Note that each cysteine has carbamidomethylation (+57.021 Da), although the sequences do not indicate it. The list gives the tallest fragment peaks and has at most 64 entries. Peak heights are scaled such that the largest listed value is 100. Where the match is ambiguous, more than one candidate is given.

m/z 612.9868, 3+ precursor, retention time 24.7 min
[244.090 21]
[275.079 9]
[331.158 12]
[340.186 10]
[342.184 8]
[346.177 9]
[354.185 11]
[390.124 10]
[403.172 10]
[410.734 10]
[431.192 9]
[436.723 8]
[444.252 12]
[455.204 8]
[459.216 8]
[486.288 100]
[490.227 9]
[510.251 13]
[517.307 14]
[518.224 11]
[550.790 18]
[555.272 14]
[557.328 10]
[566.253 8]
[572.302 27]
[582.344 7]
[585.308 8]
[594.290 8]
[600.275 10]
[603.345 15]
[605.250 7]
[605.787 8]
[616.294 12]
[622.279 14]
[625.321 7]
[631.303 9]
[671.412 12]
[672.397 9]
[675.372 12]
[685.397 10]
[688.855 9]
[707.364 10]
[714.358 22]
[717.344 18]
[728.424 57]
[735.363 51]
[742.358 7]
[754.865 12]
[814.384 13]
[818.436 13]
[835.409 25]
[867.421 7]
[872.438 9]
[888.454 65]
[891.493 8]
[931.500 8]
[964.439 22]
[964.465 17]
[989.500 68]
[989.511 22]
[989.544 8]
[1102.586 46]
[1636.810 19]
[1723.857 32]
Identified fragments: 486.29 y(4) | 671.41 y(6) +GK | 728.42 y(7) +G | 888.45 y(8) +C | 989.51 y(9) +T | 1102.59 y(10) +L | 754.87 y(13)++ +DQY | 1636.81 y(14) +K | 1723.86 y(15) +S | 444.25 b(4) | 572.30 b(5) +Q | 735.36 b(6) +Y | 555.27 b(9)++ +LTC | 688.86 y(12)-NH3++ | 717.34 b(6)-H2O | 931.50 b(8)-H2O | 707.36 a(6) | 244.09 int. DQ | 275.08 int. CGG | 331.16 int. SKD | 340.19 int. PLE | 403.17 int. CGGK | 459.22 int. SKDQ
Putative peptide: ISKDQYLTCGGKPLEK
Estimated probability: 0.99
Mods: only the fixed ones; Molecular formula: C80H133N21O26S; Theoretical neutral mass: 1835.9451 Da; Error: -3.6 ppm; Explained intensity: 53%

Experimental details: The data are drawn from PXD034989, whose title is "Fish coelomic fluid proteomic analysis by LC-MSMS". Proteins were subjected to digestion with trypsin. The mass spectrometer was timsTOF Pro.